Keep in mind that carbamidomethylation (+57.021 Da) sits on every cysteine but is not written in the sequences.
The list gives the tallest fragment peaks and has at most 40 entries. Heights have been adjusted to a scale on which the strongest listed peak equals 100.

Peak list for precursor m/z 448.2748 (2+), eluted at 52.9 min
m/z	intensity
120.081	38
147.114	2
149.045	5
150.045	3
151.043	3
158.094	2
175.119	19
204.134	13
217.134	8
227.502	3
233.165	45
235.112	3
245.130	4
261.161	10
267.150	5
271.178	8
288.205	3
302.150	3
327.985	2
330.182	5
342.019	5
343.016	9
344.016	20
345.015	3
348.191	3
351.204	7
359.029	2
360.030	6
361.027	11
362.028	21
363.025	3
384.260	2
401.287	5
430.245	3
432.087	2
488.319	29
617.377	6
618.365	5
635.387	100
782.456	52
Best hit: IFFSLLR
Confidence: 98%
Calculated monoisotopic mass: 894.5327 Da | Precursor error: +2.6 ppm | Matched intensity: 69% | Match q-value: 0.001 | Precursor neutral mass: 894.535 Da | Order not fixed by the main ion series: none
Explained peaks: imm(F) (120.081), y1-NH3 (158.094), y1 (175.119), a2 (233.165), b2 (261.161), y2-NH3 (271.178), y2 (288.205), int FSL-H2O (330.182), int FSL (348.191), y3-NH3 (384.260), y3 (401.287), y4 (488.319), y5-H2O (617.377), y5-NH3 (618.365), y5 (635.387), y6 (782.456)

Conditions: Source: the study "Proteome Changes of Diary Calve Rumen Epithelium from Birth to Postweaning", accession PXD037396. The origin of the sample is Bos taurus. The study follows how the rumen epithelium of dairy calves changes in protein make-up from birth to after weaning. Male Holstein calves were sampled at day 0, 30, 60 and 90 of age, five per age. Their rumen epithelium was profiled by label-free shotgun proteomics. Sample conditions: strain: Holstein; material: rumen epithelium. The proteins had been digested by trypsin. Data were collected with HCD fragmentation on Q Exactive HF.